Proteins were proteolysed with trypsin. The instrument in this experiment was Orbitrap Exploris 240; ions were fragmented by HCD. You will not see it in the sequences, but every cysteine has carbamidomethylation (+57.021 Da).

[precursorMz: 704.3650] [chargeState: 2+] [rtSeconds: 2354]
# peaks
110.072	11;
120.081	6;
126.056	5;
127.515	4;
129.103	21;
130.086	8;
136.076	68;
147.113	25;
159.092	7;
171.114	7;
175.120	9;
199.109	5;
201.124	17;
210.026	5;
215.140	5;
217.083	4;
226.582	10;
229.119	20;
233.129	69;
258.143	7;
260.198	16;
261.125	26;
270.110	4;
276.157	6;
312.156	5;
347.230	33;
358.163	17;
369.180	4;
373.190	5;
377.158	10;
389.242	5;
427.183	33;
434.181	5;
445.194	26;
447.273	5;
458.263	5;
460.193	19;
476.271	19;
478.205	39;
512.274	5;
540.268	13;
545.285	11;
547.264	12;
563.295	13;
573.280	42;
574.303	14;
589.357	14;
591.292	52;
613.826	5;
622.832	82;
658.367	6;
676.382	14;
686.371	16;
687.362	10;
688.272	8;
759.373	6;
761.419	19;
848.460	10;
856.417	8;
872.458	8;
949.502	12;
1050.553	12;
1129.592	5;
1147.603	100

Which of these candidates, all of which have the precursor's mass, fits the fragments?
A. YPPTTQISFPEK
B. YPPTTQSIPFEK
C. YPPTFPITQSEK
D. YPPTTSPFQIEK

Best fit: D
How many b and y ions match? 9 for A, 9 for B, 8 for C and 11 for D.

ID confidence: confident
Ions assigned: y10 1147.603 | y11++ 622.832 | a2 233.129 | imm(Y) 136.076 | b2 261.125 | y1 147.113 | y1-H2O 129.103 | y6 761.419 | y10++ 574.303 | y9 1050.553 | y8 949.502 | y7 848.460 | y1-NH3 130.086 | y2-H2O 258.143 | int PT-CO 171.114 | imm(F) 120.081 | y2 276.157 | y10-H2O 1129.592 | y11-H2O++ 613.826 | y3 389.242 | int PFQ 373.190 | int PT 199.109